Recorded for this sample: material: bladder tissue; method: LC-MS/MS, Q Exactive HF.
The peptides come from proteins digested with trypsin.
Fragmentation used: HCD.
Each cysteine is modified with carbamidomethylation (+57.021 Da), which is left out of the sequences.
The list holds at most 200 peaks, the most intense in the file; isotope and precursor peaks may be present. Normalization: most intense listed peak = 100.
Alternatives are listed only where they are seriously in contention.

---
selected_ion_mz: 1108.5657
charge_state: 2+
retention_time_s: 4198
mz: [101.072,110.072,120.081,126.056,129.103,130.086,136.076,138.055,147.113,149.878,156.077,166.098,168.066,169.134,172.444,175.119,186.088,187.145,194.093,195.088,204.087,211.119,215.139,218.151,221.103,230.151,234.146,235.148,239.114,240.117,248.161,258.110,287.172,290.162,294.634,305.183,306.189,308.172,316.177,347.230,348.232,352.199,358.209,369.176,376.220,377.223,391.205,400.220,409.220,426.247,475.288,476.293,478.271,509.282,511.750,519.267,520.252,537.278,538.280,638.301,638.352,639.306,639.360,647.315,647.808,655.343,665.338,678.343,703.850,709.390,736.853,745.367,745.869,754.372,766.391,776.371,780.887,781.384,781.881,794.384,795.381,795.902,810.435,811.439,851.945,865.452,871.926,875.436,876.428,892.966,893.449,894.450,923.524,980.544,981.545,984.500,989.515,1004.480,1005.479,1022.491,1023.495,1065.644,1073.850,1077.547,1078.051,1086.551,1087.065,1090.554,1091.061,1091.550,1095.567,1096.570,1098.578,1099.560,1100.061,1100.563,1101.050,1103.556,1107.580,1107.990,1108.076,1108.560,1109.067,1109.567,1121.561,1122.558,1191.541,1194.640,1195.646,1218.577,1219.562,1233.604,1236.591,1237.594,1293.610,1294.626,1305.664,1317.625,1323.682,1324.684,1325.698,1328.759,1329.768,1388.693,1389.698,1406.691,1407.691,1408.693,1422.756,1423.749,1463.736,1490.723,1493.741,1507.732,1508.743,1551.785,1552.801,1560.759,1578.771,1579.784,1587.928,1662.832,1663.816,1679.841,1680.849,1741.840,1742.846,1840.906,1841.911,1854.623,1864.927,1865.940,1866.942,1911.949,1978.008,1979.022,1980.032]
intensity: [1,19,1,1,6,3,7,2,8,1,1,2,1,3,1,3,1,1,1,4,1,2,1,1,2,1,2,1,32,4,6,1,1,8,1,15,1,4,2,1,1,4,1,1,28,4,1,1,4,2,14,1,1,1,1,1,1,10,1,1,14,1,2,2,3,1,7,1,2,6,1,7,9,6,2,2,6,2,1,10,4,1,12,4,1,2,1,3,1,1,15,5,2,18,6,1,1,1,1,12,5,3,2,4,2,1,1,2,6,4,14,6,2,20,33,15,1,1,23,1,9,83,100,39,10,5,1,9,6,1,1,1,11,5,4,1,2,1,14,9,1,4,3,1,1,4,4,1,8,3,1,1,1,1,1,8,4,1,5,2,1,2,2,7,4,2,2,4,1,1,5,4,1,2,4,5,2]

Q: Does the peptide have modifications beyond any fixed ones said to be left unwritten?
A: Negative.

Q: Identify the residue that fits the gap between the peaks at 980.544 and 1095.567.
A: The match is aspartate (D): gap 115.023, residue mass 115.027.

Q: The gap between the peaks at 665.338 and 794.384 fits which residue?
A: A difference of 129.046 is observed; it matches glutamate (E), residue mass 129.043.

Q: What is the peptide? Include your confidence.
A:
- HTLGQQEVEVDGLTAYVAGTK: 99%

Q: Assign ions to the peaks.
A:
ion	m/z
imm. Q	101.072
imm. H	110.072
y(1)-H2O	129.103
y(1)-NH3	130.086
imm. Y	136.076
y(1)	147.113
int(GQ)	186.088
int(TL-CO)	187.145
a(2)	211.119
int(TL)	215.139
b(2)-H2O	221.103
y(2)-H2O	230.151
b(2)	239.114
b(2)+i	240.117
y(2)	248.161
int(QE)	258.110
y(3)-H2O	287.172
y(3)	305.183
y(3)+i	306.189
b(3)	352.199
y(4)-H2O	358.209
y(4)	376.220
y(4)+i	377.223
b(4)-H2O	391.205
int(TLGQ)	400.220
b(4)	409.220
y(5)	475.288
y(5)+i	476.293
a(5)	509.282
b(5)-H2O	519.267
b(5)-NH3	520.252
b(5)	537.278
b(5)+i	538.280
b(12)-H2O²⁺	638.301
y(6)	638.352
y(6)+i	639.360
b(12)²⁺	647.315
b(6)	665.338
b(13)²⁺	703.850
y(7)	709.390
b(14)-H2O²⁺	745.367
b(14)-H2O²⁺+i	745.869
b(14)²⁺	754.372
a(7)	766.391
b(7)-H2O	776.371
b(15)-H2O²⁺	780.887
b(15)-H2O²⁺+i	781.384
b(15)-H2O²⁺+2i	781.881
b(7)	794.384
b(7)+i	795.381
y(8)	810.435
y(8)+i	811.439
a(8)	865.452
b(8)-H2O	875.436
b(8)-NH3	876.428
b(8)	893.449
b(8)+i	894.450
y(9)	923.524
y(10)	980.544
y(10)+i	981.545
y(19)²⁺	989.515
b(9)-H2O	1004.480
b(9)-H2O+i	1005.479
b(9)	1022.491
b(9)+i	1023.495
y(11)	1095.567
y(11)+i	1096.570
precursor-H2O²⁺	1099.560
precursor-NH3²⁺	1100.061
precursor-NH3²⁺+i	1100.563
b(10)-H2O	1103.556
precursor²⁺	1108.560
precursor²⁺+i	1109.067
precursor²⁺+2i	1109.567
b(10)	1121.561
b(10)+i	1122.558
y(12)	1194.640
y(12)+i	1195.646
b(11)-H2O	1218.577
b(11)-NH3	1219.562
b(11)	1236.591
b(11)+i	1237.594
b(12)	1293.610
y(13)-H2O	1305.664
y(13)	1323.682
y(13)+i	1324.684
y(13)+2i	1325.698
b(13)-H2O	1388.693
b(13)-H2O+i	1389.698
b(13)	1406.691
b(13)+i	1407.691
b(13)+2i	1408.693
y(14)	1422.756
y(14)+i	1423.749
b(14)-NH3	1490.723
b(14)	1507.732
b(14)+i	1508.743
y(15)	1551.785
y(15)+i	1552.801
b(15)-H2O	1560.759
b(15)	1578.771
b(15)+i	1579.784
y(16)-NH3	1662.832
y(16)	1679.841
y(16)+i	1680.849
b(16)	1741.840
b(16)+i	1742.846
b(17)	1840.906
b(17)+i	1841.911
y(18)	1864.927
y(18)+i	1865.940
y(18)+2i	1866.942
b(18)	1911.949
y(19)	1978.008
y(19)+i	1979.022
y(19)+2i	1980.032